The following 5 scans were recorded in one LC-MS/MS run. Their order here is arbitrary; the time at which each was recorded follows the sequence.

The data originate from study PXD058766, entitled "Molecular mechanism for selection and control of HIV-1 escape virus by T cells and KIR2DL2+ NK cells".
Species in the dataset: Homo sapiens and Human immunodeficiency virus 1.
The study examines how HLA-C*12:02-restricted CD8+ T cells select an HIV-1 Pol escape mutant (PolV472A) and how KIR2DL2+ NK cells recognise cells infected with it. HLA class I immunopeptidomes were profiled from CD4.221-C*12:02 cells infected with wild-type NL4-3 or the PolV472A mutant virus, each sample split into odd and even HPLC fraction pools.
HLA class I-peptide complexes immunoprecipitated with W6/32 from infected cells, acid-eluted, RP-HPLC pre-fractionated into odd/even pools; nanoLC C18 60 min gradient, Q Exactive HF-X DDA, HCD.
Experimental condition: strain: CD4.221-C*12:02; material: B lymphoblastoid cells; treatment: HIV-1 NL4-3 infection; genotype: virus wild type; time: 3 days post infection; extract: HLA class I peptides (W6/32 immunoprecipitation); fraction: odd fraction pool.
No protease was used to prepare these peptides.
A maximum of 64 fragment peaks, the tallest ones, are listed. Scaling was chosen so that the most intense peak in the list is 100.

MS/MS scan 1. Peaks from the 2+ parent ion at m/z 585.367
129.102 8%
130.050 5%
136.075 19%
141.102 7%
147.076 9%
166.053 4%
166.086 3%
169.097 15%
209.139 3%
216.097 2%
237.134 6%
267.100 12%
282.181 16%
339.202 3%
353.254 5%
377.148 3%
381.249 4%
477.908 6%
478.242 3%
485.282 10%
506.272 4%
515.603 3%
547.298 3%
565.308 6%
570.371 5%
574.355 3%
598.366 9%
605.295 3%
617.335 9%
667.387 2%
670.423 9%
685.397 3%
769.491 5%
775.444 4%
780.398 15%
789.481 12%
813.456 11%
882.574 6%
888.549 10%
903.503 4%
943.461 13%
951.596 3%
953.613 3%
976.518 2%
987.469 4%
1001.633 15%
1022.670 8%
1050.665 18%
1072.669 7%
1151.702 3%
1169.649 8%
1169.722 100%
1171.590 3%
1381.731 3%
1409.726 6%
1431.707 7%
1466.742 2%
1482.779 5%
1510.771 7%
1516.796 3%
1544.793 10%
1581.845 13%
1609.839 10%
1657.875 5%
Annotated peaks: 574.355 -> y5+, 789.481 -> y7+, 888.549 -> y8+, 1001.633 -> y9+, 1072.669 -> y10+, 169.097 -> b2+, 282.181 -> b3+, 381.249 -> b4+, 951.596 -> b9+, 1050.665 -> b10+, 141.102 -> a2+, 353.254 -> a4+, 1022.670 -> a10+, 1169.722 -> p+
Possible peptides: {"PALVSKKLNVT": 0.99}
tR = 46.5 min

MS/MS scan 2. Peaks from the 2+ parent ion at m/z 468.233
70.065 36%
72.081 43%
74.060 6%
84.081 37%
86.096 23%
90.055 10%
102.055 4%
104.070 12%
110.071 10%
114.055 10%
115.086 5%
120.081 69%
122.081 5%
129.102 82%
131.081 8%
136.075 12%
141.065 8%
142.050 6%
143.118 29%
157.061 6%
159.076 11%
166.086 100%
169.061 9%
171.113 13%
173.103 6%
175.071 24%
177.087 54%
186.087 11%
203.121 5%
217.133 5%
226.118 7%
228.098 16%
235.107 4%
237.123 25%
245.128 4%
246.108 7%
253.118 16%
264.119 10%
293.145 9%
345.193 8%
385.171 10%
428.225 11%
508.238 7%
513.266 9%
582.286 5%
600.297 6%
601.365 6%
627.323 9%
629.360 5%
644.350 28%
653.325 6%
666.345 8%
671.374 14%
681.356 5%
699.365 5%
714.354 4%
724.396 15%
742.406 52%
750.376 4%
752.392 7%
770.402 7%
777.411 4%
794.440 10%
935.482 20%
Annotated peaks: 90.055 -> y1+, 177.087 -> y2+, 264.119 -> y3+, 508.238 -> y5+, 750.376 -> y7+, 186.087 -> b2+, 428.225 -> b4+, 159.076 -> y2-H2O+, 246.108 -> y3-H2O+, 169.061 -> b2-NH3+, 70.065 -> imm(P), 84.081 -> imm(K-NH3), 120.081 -> imm(F)
Possible peptides: {"ANKNPFSSA": 0.99}
tR = 37.7 min

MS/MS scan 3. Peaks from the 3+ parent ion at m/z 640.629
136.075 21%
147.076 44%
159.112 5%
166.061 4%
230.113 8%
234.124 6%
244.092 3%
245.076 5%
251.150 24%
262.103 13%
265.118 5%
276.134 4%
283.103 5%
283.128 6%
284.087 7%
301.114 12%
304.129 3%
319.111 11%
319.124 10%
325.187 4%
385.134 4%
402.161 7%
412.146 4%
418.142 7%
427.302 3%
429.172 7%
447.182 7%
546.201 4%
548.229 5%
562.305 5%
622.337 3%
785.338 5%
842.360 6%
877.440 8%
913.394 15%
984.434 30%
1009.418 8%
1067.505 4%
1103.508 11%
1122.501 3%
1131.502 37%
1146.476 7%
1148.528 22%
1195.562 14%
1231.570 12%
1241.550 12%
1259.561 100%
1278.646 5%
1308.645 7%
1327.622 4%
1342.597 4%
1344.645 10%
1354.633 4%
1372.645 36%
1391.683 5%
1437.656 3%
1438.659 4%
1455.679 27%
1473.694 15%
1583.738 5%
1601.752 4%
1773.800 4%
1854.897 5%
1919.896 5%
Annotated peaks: 147.076 -> y1+, 262.103 -> y2+, 319.124 -> y3+, 447.182 -> y4+, 548.229 -> y5+, 251.150 -> b2+, 785.338 -> b6+, 842.360 -> b7+, 913.394 -> b8+, 984.434 -> b9+, 1131.502 -> b10+, 1259.561 -> b11+, 1372.645 -> b12+, 1473.694 -> b13+, 1601.752 -> b14+, 1773.800 -> b16+, 244.092 -> y2-H2O+, 245.076 -> y2-NH3+, 301.114 -> y3-H2O+, 429.172 -> y4-H2O+, 1067.505 -> b10-CH4SO+, 1195.562 -> b11-CH4SO+, 1241.550 -> b11-H2O+, 1308.645 -> b12-CH4SO+, 1354.633 -> b12-H2O+, 1455.679 -> b13-H2O+, 1583.738 -> b14-H2O+, 1103.508 -> a10+, 1231.570 -> a11+, 1344.645 -> a12+, 230.113 -> int. TQ, 276.134 -> int. FQ, 402.161 -> int. TQGD, 136.075 -> imm(Y)
Possible peptides: {"LHSM[+15.9949]YHGAAFQLTQGDQ": 0.99}
tR = 46.2 min

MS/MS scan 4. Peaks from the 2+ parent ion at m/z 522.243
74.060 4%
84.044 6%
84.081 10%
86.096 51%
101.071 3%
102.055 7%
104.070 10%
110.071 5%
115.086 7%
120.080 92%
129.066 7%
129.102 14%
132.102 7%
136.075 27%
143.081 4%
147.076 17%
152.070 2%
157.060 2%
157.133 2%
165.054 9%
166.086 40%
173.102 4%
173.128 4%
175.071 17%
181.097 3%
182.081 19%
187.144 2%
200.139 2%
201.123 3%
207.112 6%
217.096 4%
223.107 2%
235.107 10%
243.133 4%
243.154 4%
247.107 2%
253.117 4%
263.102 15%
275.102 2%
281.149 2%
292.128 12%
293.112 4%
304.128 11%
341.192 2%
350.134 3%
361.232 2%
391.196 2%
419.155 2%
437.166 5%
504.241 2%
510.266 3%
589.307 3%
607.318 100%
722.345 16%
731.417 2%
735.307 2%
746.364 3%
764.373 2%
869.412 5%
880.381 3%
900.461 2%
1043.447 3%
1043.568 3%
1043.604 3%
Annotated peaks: 166.086 -> y1+, 510.266 -> y4+, 607.318 -> y5+, 722.345 -> y6+, 869.412 -> y7+, 175.071 -> b2+, 437.166 -> b4+, 589.307 -> y5-H2O+, 157.060 -> b2-H2O+, 304.128 -> b3-H2O+, 419.155 -> b4-H2O+, 147.076 -> a2+, 207.112 -> int. SF-CO, 217.096 -> int. SF-H2O, 235.107 -> int. SF, 263.102 -> int. FD, 341.192 -> int. PSR, 350.134 -> int. SFD, 74.060 -> imm(T), 120.080 -> imm(F)
Possible peptides: {"SSFDPSRTF": 0.99}
tR = 53.2 min

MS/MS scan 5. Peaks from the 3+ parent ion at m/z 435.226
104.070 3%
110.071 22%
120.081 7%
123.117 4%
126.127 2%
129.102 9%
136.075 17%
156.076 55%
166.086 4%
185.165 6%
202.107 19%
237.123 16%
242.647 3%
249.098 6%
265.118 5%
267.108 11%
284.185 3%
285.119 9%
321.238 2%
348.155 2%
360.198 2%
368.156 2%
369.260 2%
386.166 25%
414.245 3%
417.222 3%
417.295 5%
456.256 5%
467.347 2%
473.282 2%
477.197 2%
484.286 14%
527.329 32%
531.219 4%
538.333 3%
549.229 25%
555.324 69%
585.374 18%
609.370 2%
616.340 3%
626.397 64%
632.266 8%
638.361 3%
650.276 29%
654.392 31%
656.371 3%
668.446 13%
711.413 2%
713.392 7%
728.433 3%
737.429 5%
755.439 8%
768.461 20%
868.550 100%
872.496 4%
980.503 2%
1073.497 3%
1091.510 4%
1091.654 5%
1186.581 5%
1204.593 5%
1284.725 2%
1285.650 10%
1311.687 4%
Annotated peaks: 156.076 -> y1+, 285.119 -> y2+, 386.166 -> y3+, 549.229 -> y4+, 650.276 -> y5+, 1091.510 -> y9+, 1204.593 -> y10+, 369.260 -> b3+, 484.286 -> b4+, 242.647 -> b4++, 555.324 -> b5+, 654.392 -> b6+, 755.439 -> b7+, 267.108 -> y2-H2O+, 368.156 -> y3-H2O+, 531.219 -> y4-H2O+, 632.266 -> y5-H2O+, 1073.497 -> y9-H2O+, 1186.581 -> y10-H2O+, 737.429 -> b7-H2O+, 185.165 -> a2+, 527.329 -> a5+, 626.397 -> a6+, 237.123 -> int. TY-CO, 265.118 -> int. TY, 456.256 -> int. IRDA, 110.071 -> imm(H), 136.075 -> imm(Y)
Possible peptides: {"VIRDAVTYTEH": 0.99}
tR = 37.7 min